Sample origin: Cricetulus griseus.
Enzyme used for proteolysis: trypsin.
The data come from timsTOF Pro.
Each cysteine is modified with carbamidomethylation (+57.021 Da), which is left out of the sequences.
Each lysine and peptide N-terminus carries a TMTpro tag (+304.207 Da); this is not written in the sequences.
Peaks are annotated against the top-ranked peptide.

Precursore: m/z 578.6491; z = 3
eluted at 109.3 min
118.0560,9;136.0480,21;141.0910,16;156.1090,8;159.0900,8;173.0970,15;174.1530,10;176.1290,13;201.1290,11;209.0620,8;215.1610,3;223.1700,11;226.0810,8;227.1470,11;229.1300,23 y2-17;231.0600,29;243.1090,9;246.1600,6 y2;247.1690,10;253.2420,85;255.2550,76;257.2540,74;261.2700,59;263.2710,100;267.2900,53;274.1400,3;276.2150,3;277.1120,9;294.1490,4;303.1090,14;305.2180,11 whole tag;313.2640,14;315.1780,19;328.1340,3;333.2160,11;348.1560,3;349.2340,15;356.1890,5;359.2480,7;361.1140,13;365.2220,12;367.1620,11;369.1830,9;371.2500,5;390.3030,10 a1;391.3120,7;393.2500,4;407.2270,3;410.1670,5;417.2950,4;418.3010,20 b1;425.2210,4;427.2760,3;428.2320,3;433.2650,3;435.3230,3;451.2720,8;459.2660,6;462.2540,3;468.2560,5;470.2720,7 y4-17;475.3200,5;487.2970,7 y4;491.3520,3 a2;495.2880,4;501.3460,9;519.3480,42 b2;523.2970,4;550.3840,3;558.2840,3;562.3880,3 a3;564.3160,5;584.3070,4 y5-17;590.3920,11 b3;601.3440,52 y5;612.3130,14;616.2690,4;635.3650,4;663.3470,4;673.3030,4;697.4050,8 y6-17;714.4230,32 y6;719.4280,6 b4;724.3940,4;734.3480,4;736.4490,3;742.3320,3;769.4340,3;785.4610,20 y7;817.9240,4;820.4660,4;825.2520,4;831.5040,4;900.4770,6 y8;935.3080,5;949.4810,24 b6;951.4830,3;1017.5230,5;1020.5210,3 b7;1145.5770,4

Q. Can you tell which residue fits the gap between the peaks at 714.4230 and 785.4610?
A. A gap of 71.0380 fits alanine (A), residue mass 71.0371.

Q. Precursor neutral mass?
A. In daltons, 1732.925, from (m/z − 1.00728) × 3.

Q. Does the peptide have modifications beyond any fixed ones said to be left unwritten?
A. The answer is no.

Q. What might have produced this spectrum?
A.
  LTAEDDALNQIAR	99%

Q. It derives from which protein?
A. Leucine-rich repeat flightless-interacting protein 1 isoform X16 (Lrrfip1, A0A9J7K4B1), residues 19 to 31.